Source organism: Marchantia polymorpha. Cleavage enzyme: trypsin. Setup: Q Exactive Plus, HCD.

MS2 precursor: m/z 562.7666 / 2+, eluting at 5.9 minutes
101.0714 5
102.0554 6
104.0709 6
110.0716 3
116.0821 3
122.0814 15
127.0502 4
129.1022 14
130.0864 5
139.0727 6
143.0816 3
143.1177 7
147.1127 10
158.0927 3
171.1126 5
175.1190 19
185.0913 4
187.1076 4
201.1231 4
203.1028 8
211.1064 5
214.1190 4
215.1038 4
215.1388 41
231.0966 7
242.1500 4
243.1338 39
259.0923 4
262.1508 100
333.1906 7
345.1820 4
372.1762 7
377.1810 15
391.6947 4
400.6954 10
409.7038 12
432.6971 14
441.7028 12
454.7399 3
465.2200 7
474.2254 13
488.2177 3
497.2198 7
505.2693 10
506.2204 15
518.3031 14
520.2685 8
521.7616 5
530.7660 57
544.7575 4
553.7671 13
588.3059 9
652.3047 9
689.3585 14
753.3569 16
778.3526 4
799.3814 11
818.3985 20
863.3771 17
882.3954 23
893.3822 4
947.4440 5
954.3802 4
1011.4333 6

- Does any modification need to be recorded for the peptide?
  Yes, the peptide bears oxidation on M5.

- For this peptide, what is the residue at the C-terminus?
  Arginine, written R.

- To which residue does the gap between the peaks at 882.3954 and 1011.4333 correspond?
  Subtraction gives 129.0379, which matches the residue mass of glutamate (E) (129.0426).

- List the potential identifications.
  1) LEETM(ox)KDSR, firm, 99%

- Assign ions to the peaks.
    102.0554 imm. E
  158.0927 y(1)-NH3
  175.1190 y(1)
  203.1028 internal ET-CO
  215.1388 a(2)
  231.0966 internal ET
  243.1338 b(2)
  259.0923 internal EE
  262.1508 y(2)
  372.1762 b(3)
  377.1810 y(3)
  409.7038 y(7)-CH4SO^2
  432.6971 y(7)-H2O^2
  441.7028 y(7)^2
  474.2254 y(8)-CH4SO^2
  497.2198 y(8)-H2O^2
  505.2693 y(4)
  506.2204 y(8)^2
  530.7660 parent-CH4SO^2
  553.7671 parent-H2O^2
  588.3059 y(5)-CH4SO
  652.3047 y(5)
  689.3585 y(6)-CH4SO
  753.3569 y(6)
  799.3814 b(7)-CH4SO
  818.3985 y(7)-CH4SO
  863.3771 b(7)
  882.3954 y(7)
  947.4440 y(8)-CH4SO
  1011.4333 y(8)

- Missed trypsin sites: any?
  Yes, 1; the enzyme did not cut after K6.

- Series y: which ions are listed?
  y1, y2, y3, y4, y5, y6, y7 and y8.